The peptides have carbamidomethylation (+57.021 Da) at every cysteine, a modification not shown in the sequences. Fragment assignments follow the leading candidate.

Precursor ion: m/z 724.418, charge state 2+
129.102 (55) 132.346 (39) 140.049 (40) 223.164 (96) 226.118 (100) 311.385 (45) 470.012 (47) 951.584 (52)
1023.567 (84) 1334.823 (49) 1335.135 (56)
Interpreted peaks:
| m/z | ion |
|---|---|
| 1023.57 | y9 |
| 129.10 | y1-H2O |
Interpretation: KAPQPAKPKEEPK
Match probability: 60%
Close rivals: nothing close

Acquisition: Sample origin: Arabidopsis thaliana. The protease used was trypsin.